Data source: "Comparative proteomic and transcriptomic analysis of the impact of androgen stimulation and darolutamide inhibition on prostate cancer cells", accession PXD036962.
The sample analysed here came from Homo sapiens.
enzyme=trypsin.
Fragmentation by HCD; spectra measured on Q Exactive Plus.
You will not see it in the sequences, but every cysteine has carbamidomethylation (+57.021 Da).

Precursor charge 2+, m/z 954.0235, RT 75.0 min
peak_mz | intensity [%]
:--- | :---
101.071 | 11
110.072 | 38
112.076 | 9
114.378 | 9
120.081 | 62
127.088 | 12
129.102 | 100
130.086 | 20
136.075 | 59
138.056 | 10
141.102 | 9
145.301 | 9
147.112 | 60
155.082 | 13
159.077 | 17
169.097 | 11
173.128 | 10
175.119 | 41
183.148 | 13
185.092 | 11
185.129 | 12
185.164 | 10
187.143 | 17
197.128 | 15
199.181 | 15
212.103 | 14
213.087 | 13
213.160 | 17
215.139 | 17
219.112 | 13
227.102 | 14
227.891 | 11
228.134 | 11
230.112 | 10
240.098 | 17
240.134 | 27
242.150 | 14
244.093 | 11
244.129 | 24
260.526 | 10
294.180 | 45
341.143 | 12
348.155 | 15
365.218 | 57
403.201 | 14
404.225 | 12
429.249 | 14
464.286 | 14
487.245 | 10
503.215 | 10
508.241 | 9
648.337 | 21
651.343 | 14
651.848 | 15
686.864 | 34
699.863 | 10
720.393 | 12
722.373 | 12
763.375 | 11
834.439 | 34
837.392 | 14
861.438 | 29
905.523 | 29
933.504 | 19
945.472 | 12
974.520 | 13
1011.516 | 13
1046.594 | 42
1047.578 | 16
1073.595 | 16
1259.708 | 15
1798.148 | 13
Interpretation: KEYGGLNVLVNNAAVAFK 99%
Formula: C87H139N23O25
Calculated mass: 1906.0312 Da
Precursor mass error: +0.6 ppm
Protein's organism: Homo sapiens
Measured neutral mass: 1906.032 Da
Ion assignments:
ion	m/z
Imm-F	120.08
y1-H2O	129.10
y1-NH3	130.09
Imm-Y	136.08
y1	147.11
internal VL-CO	185.16
internal VL	213.16
internal AF	219.11
internal LN	228.13
b2-H2O	240.13
internal AAV	242.15
y2	294.18
y3	365.22
b3-H2O	403.20
y4	464.29
b6	648.34
b12^2	651.34
b12^2 M+1	651.85
b13^2	686.86
y7	720.39
b14^2	722.37
y8	834.44
b8	861.44
y9	933.50
b9	974.52
y10	1046.59
b10	1073.60
y12	1259.71